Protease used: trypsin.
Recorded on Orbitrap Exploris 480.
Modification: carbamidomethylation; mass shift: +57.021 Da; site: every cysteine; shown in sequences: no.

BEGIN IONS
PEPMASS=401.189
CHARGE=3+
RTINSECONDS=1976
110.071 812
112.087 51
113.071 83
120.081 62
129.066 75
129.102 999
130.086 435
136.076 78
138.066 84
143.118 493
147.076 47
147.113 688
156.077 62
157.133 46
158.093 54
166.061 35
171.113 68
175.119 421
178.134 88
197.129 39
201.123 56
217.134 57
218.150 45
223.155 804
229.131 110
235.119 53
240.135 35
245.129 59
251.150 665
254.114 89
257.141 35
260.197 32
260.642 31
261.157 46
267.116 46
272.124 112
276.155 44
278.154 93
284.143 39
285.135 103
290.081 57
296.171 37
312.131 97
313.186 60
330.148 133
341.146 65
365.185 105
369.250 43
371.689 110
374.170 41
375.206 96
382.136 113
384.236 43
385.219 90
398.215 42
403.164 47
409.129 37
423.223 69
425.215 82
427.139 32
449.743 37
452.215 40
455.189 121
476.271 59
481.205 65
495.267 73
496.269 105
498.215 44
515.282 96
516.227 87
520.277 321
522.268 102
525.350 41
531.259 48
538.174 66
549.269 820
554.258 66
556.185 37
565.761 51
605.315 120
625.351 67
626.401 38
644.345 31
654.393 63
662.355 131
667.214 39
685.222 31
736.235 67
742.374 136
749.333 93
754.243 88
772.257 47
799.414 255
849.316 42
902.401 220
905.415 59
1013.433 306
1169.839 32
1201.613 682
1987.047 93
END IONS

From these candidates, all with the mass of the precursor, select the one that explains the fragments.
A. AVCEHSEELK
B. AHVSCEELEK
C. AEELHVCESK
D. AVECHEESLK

Chosen: D (AVECHEESLK). Matched b and y ion counts: 8 for A, 3 for B, 2 for C and 10 for D.

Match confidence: 99%
Labelled peaks: 147.113 is y1, 260.197 is y2, 476.271 is y4, 605.315 is y5, 742.374 is y6, 371.689 is y6^2+, 902.401 is y7, 516.227 is y8^2+, 565.761 is y9^2+, 171.113 is b2, 129.102 is y1-H2O, 130.086 is y1-NH3, 1013.433 is y8-H2O, 143.118 is a2, 409.129 is int ECH-H2O, 427.139 is int ECH, 556.185 is int ECHE, 110.071 is Imm-H